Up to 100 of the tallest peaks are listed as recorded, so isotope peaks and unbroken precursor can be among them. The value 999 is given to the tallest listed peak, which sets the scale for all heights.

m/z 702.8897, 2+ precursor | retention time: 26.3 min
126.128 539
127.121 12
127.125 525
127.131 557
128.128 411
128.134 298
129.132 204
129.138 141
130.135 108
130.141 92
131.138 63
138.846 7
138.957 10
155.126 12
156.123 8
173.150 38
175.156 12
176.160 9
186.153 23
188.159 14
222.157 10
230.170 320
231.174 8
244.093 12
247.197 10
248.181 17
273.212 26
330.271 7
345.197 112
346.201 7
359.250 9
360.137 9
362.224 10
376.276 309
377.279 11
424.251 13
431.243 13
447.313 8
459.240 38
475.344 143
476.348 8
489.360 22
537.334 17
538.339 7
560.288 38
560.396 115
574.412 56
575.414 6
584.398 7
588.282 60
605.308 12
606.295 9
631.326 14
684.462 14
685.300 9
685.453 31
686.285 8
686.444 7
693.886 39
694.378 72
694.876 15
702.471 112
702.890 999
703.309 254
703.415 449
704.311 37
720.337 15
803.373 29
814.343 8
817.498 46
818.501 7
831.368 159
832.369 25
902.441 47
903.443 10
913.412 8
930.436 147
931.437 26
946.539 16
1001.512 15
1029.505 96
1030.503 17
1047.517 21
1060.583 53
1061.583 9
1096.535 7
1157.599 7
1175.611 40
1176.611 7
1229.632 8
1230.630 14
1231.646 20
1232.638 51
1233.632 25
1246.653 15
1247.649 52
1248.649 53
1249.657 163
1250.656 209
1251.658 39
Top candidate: [TMT6plex]-DNEDQVVK[TMT6plex], 0.99
PTMs: a TMT 6/10/11-plex tag on the N-terminus and a TMT 6/10/11-plex tag on K8
Formula: C54[13C]8H103N13[15N]2O21
Calculated monoisotopic mass: 1403.7662 Da
Explained intensity: 74%
Cleavages seen: 6 of 7
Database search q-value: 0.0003
Order taken from the database: D4-Q5
Labelled peaks:
| m/z | ion |
|---|---|
| 126.128 | reporter ion |
| 127.121 | reporter ion |
| 127.125 | reporter ion |
| 127.131 | reporter ion |
| 128.128 | reporter ion |
| 128.134 | reporter ion |
| 129.132 | reporter ion |
| 129.138 | reporter ion |
| 130.135 | reporter ion |
| 130.141 | reporter ion |
| 131.138 | reporter ion |
| 230.170 | cleaved tag |
| 231.174 | cleaved tag+i |
| 244.093 | NE internal |
| 345.197 | b1 |
| 346.201 | b1+i |
| 359.250 | y1-17 |
| 376.276 | y1 |
| 377.279 | y1+i |
| 431.243 | a2 |
| 459.240 | b2 |
| 475.344 | y2 |
| 476.348 | y2+i |
| 560.288 | a3 |
| 574.412 | y3 |
| 575.414 | y3+i |
| 588.282 | b3 |
| 684.462 | y4-18 |
| 685.300 | b4-18 |
| 686.285 | b4-17 |
| 693.886 | parent-18^2 |
| 694.378 | parent-17^2 |
| 694.876 | parent-17^2+i |
| 702.890 | parent^2 |
| 803.373 | a5 |
| 814.343 | b5-17 |
| 817.498 | y5 |
| 818.501 | y5+i |
| 831.368 | b5 |
| 832.369 | b5+i |
| 902.441 | a6 |
| 903.443 | a6+i |
| 913.412 | b6-17 |
| 930.436 | b6 |
| 931.437 | b6+i |
| 946.539 | y6 |
| 1001.512 | a7 |
| 1029.505 | b7 |
| 1030.503 | b7+i |
| 1060.583 | y7 |
| 1061.583 | y7+i |

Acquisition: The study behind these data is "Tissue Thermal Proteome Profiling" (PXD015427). Sample: Rattus norvegicus. Cleavage enzyme: trypsin. Spectra from Q Exactive, fragmentation method HCD.